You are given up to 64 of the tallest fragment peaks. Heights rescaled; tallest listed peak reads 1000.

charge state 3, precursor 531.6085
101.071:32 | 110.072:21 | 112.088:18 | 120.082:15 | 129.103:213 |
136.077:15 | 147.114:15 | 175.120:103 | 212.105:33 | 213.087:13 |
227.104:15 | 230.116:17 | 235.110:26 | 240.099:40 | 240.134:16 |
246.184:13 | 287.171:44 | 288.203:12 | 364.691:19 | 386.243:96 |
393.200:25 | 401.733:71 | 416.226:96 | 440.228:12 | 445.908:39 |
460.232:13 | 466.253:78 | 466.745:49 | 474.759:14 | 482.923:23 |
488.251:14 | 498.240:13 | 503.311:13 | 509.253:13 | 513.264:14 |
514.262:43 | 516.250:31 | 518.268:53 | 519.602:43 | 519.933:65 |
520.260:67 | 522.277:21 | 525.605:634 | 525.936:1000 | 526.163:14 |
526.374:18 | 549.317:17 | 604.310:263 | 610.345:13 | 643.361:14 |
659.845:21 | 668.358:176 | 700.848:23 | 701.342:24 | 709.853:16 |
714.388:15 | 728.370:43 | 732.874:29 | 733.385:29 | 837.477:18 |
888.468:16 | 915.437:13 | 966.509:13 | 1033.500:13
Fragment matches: y1 +R = 175.120, y7++ = 401.733, y8++ +E = 466.253, y10++ +FE = 604.310, y11++ +K = 668.358, y11+++ = 445.908, y12++ +E = 732.874, b12++ = 709.853, y5-NH3 = 643.361, y6-NH3 = 714.388, y11-NH3++ = 659.845, b2-H2O = 240.099, b4-NH3 = 516.250, b12-H2O++ = 700.848, b12-NH3++ = 701.342, a1 = 101.071, a2 = 230.116, p-H2O+++ = 525.605, p-NH3+++ = 525.936, Imm-R-NH3 = 112.088, Imm-F = 120.082
Interpretation: QEKFEEAAITRDR (confident)
Modifications: none | Formula: C67H109N21O24 | Theoretical neutral mass: 1591.7954 Da | Intensity explained: 66% | Backbone bonds with an ion: 6 of 12 | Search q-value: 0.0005 | Protein match: UvrB/UvrC protein (DEACI_0690, A0A8S0WW49) | Organism: Acididesulfobacillus acetoxydans | Precursor neutral mass: 1591.804 Da | Order not fixed by the main ion series: F4-E5, A7-D12

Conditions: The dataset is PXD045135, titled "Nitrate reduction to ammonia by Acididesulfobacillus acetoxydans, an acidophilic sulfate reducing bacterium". organism=Acididesulfobacillus acetoxydans. The sample: strain: DSM 29876; material: cells; medium: anoxic basal medium with glycerol and yeast extract; time: mid-exponential phase; treatment: sulfate as electron acceptor (20 mM sulfate). Protease used: trypsin. Instrument = Orbitrap Exploris 480; fragmentation = HCD.